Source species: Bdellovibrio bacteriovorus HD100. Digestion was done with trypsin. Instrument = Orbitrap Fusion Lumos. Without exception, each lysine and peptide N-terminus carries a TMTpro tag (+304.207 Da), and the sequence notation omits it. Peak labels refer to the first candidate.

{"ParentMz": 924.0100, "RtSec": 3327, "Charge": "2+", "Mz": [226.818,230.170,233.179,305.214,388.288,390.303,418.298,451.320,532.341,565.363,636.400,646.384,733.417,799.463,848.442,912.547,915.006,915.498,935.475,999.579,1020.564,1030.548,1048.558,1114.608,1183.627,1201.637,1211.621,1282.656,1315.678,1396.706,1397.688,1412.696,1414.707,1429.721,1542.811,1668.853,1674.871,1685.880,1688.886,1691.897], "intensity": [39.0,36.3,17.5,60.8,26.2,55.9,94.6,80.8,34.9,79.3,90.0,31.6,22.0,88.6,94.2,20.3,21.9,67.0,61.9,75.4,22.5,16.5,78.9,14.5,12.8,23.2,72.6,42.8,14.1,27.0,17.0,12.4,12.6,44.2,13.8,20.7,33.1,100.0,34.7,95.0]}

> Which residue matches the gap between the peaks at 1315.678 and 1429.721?
Gap: 114.043 | Match: asparagine (N) | Residue mass: 114.043

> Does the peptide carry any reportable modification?
The answer is no.

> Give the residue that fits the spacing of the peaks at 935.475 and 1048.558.
Delta = 113.083; match: leucine or isoleucine (L/I) (residue mass 113.084).

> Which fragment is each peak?
418.298 b1+, 848.442 b5+, 636.400 y3+, 799.463 y4+, 451.320 y1+, 565.363 y2+, 1048.558 b7+, 999.579 y6+, 1211.621 b8+, 915.498 parent-NH3++, 935.475 b6+, 305.214 tag ion, 390.303 a1+, 1429.721 y10+, 1282.656 b9+, 532.341 b2+, 646.384 b3+, 1396.706 b10+, 1201.637 y8+, 1020.564 a7+, 733.417 b4+, 915.006 parent-H2O++, 912.547 y5+, 1030.548 b7-H2O+, 1114.608 y7+, 1315.678 y9+, 1183.627 y8-H2O+, 1412.696 y10-NH3+

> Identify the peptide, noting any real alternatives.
{"INNSDSLYANK": "99%"}

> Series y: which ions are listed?
y1, y2, y3, y4, y5, y6, y7, y8, y9 and y10.